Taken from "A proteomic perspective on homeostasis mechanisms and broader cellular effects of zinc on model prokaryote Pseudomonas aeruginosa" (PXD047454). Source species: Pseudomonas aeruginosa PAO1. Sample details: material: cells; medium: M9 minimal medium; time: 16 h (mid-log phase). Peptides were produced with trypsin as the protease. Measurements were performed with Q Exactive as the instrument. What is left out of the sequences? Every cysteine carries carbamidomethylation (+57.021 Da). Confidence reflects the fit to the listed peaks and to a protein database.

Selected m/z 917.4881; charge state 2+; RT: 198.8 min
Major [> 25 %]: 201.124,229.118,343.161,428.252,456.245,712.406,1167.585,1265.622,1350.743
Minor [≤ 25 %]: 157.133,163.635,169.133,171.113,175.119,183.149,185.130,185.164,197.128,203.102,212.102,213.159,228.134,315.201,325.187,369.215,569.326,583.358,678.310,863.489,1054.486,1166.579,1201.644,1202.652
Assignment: DIGGLIVIDFIDM(+15.99)TPAK
Assignment confidence: 0.90
Modified residues: oxidation on M13
Chemical formula: C83H136N18O26S
Calculated mass: 1832.9594 Da
Cleavages seen: 7 of 16
From protein: Ribonuclease E (rne, Q9HZM8)
Protein positions: 335-351
Labelled peaks:
171.113  internal IG
185.164  internal IV-CO
201.124  a2
213.159  internal IV
228.134  internal IGG
229.118  b2
315.201  y3
343.161  b4
428.252  a5
456.245  b5
569.326  b6
678.310  y6
1166.579  y10
1167.585  y10 isotope
1201.644  y11-CH4SO
1202.652  y11-CH4SO isotope